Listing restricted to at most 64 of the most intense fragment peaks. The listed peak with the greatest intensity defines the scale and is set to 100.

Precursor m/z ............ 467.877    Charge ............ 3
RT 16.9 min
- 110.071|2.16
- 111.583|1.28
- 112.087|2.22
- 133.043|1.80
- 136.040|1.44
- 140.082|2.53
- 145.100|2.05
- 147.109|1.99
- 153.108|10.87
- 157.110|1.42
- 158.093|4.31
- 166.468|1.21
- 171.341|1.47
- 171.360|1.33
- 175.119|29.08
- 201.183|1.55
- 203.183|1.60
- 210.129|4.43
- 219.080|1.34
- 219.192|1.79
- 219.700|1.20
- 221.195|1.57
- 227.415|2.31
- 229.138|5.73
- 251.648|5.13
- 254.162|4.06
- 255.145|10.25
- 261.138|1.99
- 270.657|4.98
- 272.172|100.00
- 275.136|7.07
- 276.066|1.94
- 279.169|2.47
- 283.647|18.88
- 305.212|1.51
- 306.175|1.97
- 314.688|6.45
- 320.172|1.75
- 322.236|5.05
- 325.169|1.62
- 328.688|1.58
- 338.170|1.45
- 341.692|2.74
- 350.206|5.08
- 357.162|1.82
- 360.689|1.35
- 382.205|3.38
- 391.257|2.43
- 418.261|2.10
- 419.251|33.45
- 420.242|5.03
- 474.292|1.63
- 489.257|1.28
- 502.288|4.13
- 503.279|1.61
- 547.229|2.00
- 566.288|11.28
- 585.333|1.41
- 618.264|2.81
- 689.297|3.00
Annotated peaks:
175.119 y1
272.172 y2
547.229 y4
618.264 y5
689.297 y6
419.251 b1
566.288 b2
157.110 y1-H2O
158.093 y1-NH3
254.162 y2-H2O
255.145 y2-NH3
502.288 b2-CH4SO
391.257 a1
219.080 M(+15.99)A internal
112.087 R-NH3 immonium
133.043 C(cam) immonium
305.212 cleaved tag
Interpretation: (+304.21)-NM(+15.99)M(+15.99)AAC(+57.02)DPR
Probability: 0.99
Competing matches: none
PTMs: an iTRAQ 8-plex tag on the N-terminus, oxidation on M2, oxidation on M3 and carbamidomethylation on C6 | Elemental formula: C47[13C]7H92N17[15N]O19S3 | Intensity explained: 61% | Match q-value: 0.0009 | Observed mass: 1400.609 Da | Residues the ladder does not order: C6-D7

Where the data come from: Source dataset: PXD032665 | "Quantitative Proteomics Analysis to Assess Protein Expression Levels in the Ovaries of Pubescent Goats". The sample comes from Capra hircus. The sample: strain: Anhui white goat; material: ovary; itraq mix: prepubertal and pubertal ovaries. Protein cleavage by trypsin. Spectra were acquired on Q Exactive HF.